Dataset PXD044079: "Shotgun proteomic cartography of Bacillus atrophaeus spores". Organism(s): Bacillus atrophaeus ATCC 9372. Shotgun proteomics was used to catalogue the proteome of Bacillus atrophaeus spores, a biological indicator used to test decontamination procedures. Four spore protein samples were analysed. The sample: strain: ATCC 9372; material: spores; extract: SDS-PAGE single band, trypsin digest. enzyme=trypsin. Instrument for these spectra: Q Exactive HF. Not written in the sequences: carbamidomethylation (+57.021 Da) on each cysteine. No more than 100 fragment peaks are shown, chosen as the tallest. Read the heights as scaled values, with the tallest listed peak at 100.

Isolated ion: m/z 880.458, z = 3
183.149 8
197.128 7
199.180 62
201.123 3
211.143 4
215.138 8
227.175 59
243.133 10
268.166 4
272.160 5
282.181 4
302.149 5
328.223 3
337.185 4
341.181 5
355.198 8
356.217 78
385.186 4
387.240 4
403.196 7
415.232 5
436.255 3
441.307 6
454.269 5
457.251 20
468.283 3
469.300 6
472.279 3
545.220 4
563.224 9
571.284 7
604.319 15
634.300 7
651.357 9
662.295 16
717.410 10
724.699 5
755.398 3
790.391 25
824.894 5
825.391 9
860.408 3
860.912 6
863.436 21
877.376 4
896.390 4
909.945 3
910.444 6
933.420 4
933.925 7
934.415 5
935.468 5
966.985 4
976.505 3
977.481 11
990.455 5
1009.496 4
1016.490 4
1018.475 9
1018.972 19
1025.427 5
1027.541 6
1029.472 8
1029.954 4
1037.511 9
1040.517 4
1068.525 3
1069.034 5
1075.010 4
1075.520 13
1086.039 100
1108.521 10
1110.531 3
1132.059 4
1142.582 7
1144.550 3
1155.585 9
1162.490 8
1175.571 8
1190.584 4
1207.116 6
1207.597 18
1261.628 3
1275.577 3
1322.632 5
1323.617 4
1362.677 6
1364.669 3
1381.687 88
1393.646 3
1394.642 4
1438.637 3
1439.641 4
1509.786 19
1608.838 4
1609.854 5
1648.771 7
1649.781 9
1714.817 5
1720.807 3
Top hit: LIEIPGFTCVKPEGAFYLFPNAR
P(correct): 99%
Modified residues: only the fixed ones | Formula: C125H187N29O32S | Calculated monoisotopic mass: 2638.3618 Da | Matched intensity: 62% | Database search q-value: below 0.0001 | Source protein: Aminotransferase (BATR1942_09045, A0ABM5LXR9) | Taxon: Bacillus atrophaeus | Measured neutral mass: 2638.352 Da | Order taken from the database: G6-F7, T8-C9, P12-E13, G14-A15, F16-Y17, P20-R23
Identified fragments: {"y19++": 1086.039, "y12+": 1381.687, "b3+": 356.217, "a2+": 199.180, "b2+": 227.175, "y7-NH3+": 863.436, "y4+": 457.251, "y13+": 1509.786, "int. PGFTCV": 662.295, "y5+": 604.319, "int. IE": 243.133, "y6+": 717.410, "int. PGFTC": 563.224, "y10+": 1155.585, "y18++": 1037.511, "int. KPE": 355.198, "int. IE-CO": 215.138, "int. IP-CO": 183.149, "y20++": 1142.582, "int. PGFT": 403.196, "y8+": 1027.541, "b4+": 469.300, "a4+": 441.307, "y16++": 935.468, "int. IPGF": 415.232, "int. PGF": 302.149, "y14+ isotope": 1609.854, "int. KPE-H2O": 337.185, "int. IP": 211.143, "int. IPG": 268.166, "y14+": 1608.838, "y12-NH3+": 1364.669, "y13++": 755.398, "a3+": 328.223}
Apparently also in the isolation window: AGYPLGFIVAPIYIHEGWEEGYR, charge 3, m/z 879.78; its peaks: y7+ 896.390, y8+ 1025.427, y9+ 1162.490, y10+ 1275.577, y11+ 1438.637, y13+ 1648.771